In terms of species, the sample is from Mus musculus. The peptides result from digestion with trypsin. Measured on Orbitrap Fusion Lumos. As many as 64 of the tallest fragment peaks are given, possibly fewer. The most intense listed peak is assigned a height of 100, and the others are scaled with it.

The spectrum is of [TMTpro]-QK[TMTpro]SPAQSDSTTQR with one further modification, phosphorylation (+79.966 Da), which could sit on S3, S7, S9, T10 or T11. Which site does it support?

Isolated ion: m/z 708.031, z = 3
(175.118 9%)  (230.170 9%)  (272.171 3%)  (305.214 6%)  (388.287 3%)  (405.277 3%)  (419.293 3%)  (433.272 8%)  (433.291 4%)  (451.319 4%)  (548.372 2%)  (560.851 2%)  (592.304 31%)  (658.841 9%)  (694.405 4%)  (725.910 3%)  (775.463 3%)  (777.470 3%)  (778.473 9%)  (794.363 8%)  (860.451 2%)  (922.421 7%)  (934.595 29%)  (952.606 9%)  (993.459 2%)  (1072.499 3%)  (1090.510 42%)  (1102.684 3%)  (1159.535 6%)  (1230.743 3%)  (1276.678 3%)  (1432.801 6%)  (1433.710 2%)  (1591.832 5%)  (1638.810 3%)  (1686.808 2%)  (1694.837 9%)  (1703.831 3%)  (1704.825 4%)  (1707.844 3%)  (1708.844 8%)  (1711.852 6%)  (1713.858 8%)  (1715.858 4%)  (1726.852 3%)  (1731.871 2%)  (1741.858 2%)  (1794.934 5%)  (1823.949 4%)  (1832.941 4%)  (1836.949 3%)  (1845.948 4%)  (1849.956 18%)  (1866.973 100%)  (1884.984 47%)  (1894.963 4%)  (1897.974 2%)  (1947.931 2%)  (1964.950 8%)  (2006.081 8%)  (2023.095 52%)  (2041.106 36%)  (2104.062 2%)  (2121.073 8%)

y7 at 794.363, y8 at 922.421 and y10 at 1090.510 can be matched with the modification on S3, but not with it on S7. The assignment to S3 agrees with y5 at 592.304, y7 at 794.363 and y10 at 1090.510, while the assignment to S9 does not. It is S3, and not T10, that fits y5 at 592.304, y7 at 794.363 and y10 at 1090.510. The peptide is [TMTpro]-QK[TMTpro]S[Phospho]PAQSDSTTQR; the site is S3.

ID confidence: 0.99
Ion assignments:
ion	m/z
y1	175.118
whole tag	305.214
a1	405.277
b1	433.272
b2 2+	433.291
y5	592.304
y7	794.363
y8	922.421
b3-H3PO4	934.595
y9	993.459
y10-H2O	1072.499
y10	1090.510
b5-H3PO4	1102.684
y11-H3PO4	1159.535
b6-H3PO4	1230.743
b8-H3PO4	1432.801
y12-H3PO4	1591.832